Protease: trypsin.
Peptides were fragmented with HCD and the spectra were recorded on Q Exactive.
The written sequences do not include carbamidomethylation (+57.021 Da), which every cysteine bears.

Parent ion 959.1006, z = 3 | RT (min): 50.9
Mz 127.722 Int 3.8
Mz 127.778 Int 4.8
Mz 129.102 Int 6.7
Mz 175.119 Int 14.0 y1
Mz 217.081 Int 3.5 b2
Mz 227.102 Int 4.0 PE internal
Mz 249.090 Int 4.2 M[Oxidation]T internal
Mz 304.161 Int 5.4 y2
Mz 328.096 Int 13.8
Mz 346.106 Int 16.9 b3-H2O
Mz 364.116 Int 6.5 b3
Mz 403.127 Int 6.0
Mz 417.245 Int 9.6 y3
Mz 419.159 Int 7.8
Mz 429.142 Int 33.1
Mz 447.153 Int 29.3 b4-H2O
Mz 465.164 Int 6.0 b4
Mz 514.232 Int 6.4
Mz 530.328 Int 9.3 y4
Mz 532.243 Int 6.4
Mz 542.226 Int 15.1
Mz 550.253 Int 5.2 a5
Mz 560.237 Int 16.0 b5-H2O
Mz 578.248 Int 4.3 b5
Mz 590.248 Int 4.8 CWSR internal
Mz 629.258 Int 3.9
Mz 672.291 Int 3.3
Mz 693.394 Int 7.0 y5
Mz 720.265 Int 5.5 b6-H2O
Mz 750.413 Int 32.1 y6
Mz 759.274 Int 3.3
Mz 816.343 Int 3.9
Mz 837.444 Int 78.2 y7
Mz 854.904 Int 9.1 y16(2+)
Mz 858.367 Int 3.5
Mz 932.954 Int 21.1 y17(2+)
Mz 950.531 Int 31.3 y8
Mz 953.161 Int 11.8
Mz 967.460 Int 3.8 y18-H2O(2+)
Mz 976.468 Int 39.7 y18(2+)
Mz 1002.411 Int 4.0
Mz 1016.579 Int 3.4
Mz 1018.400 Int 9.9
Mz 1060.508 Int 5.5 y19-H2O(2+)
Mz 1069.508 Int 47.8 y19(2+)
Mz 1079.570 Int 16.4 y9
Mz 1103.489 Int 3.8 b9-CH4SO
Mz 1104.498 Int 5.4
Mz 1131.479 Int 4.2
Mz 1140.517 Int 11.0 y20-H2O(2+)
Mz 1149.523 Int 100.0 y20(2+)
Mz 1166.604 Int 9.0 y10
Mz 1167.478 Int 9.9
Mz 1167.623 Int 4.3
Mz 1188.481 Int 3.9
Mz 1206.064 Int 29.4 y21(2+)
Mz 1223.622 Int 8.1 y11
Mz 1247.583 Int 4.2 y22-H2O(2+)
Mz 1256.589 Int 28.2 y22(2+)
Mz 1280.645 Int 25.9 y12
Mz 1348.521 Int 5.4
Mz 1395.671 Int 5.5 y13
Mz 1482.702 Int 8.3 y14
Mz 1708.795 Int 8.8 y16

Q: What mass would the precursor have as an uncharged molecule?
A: 2874.280 Da, where the mass equals 3 times (m/z − 1.00728).

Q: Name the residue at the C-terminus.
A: Arginine (R)

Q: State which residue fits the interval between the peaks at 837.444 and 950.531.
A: gap=113.087; residue=leucine or isoleucine (L/I); residue mass=113.084

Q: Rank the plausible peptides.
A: ESM[Oxidation]TLCWSRPESDGGSEISGYIIER, 99%